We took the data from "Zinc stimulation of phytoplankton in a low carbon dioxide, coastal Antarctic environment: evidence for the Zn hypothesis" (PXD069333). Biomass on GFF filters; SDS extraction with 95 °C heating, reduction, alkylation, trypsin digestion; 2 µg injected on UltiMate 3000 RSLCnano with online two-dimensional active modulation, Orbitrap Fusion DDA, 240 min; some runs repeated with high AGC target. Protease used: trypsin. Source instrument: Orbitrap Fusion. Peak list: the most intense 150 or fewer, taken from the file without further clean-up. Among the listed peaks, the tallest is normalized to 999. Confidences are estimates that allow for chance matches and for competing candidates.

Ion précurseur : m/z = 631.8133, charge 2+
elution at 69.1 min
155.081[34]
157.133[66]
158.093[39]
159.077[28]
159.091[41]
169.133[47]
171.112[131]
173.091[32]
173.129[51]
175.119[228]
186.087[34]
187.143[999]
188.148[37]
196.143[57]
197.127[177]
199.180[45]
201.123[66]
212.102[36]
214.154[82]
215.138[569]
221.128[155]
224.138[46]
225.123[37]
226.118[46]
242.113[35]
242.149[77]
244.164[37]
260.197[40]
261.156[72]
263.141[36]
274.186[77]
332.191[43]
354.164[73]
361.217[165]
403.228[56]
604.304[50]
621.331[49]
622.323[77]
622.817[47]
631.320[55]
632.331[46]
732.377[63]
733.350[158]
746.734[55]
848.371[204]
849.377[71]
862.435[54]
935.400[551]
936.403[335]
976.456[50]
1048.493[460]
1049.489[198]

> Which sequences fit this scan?
TLLSDEQDSVR
Certainty: firm

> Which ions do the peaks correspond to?
158.093 [y1-NH3], 173.129 [int. LS-CO], 175.119 [y1], 187.143 [a2], 188.148 [a2 isotope], 197.127 [b2-H2O], 201.123 [int. LS], 215.138 [b2], 274.186 [y2], 361.217 [y3], 604.304 [y5], 733.350 [y6], 848.371 [y7], 849.377 [y7 isotope], 935.400 [y8], 936.403 [y8 isotope], 1048.493 [y9], 1049.489 [y9 isotope]

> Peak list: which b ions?
b2.

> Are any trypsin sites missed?
Missed cleavages: none.